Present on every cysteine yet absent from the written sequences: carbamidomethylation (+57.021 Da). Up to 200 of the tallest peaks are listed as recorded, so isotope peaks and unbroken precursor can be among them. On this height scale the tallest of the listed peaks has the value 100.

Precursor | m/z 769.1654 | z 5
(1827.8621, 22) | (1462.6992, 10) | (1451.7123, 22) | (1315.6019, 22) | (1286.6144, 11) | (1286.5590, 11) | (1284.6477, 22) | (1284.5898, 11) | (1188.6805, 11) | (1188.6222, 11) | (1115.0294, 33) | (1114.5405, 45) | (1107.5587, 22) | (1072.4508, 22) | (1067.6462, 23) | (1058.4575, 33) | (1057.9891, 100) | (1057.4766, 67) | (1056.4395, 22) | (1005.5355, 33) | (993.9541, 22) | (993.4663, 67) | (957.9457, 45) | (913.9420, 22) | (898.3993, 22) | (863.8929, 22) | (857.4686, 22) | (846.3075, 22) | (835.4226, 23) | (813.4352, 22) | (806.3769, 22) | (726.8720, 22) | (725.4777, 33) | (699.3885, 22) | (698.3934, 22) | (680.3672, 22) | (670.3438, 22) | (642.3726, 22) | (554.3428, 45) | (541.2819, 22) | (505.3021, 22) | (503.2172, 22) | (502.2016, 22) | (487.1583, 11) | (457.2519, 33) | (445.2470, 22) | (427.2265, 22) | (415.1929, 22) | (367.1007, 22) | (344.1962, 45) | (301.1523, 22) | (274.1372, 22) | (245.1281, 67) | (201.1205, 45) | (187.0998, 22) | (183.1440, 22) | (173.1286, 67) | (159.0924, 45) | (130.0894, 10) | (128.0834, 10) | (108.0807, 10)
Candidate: TVPFVPISGWNGDNMIEASTNCPWYKGWEKETK, strong
Modified residues: only the fixed ones; Formula: C174H253N43O52S2; Error: -0.3 ppm; Explained intensity: 26%; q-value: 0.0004; Neutral mass: 3840.791 Da; Order not fixed by the main ion series: T1-V2, P3-F4, V5-I16, E17-S19, T20-N21, P23-Y25, K26-E29, K30-K33
Peaks accounted for: 505.30 y4+, 1005.54 y8+, 1451.71 y11+, 806.38 y12++, 913.94 y14++, 1057.48 y17++, 201.12 b2+, 445.25 b4+, 427.23 b4-H2O+, 173.13 a2+, 344.20 internal VPF, 159.09 W immonium

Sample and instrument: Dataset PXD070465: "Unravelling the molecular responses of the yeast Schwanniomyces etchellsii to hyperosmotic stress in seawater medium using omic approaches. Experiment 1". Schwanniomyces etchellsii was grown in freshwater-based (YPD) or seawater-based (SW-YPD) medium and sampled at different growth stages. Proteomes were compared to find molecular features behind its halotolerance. The sample: organism: Schwanniomyces etchellsii; strain: CECT 11406; material: yeast cells. The proteins were cleaved with trypsin. MS used: TripleTOF 6600+.